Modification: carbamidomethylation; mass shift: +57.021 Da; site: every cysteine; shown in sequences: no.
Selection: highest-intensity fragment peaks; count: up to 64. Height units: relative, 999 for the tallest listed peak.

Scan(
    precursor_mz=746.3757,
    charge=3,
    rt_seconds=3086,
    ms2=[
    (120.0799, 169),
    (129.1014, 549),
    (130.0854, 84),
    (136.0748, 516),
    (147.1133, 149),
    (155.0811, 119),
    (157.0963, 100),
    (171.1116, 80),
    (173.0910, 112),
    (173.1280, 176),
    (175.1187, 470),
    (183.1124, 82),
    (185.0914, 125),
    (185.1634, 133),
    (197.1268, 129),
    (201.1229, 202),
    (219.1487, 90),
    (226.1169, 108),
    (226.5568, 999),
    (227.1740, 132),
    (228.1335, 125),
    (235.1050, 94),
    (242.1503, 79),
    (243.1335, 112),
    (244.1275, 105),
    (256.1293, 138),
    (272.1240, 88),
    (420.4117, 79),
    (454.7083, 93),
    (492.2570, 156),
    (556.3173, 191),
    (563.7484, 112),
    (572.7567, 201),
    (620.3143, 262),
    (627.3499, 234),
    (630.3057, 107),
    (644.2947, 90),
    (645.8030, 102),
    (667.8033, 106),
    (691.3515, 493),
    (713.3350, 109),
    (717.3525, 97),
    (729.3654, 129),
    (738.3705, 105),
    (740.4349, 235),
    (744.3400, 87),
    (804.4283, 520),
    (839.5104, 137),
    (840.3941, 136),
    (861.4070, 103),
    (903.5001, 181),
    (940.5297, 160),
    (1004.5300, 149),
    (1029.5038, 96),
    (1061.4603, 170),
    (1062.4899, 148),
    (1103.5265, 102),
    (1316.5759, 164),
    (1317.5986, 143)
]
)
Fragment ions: 173.0910 b3++; 175.1187 y1+; 228.1335 internal VAG; 492.2570 y4+; 556.3173 y5-CH4SO+; 572.7567 b12-H2O++; 620.3143 y5+; 627.3499 y6-CH4SO+; 630.3057 b6+; 667.8033 b14++; 691.3515 y6+; 740.4349 y7-CH4SO+; 804.4283 y7+; 839.5104 y8-CH4SO+; 903.5001 y8+; 1061.4603 b11+
First choice: KTDDVAGDGTTTATVLAQAM[+15.9949]VR (0.90)
Modified residues: oxidation on M20
Molecular formula: C91H157N27O36S
Monoisotopic mass: 2236.1005 Da
Mass error: +2.1 ppm
Bonds covered: 9 of 21
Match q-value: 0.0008
Neutral mass: 2236.105 Da

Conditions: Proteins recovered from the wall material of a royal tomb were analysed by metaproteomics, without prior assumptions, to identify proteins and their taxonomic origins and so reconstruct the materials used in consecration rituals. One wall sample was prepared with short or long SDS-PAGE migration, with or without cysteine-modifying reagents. Enzyme: trypsin. The instrument in this experiment was Orbitrap Exploris 480.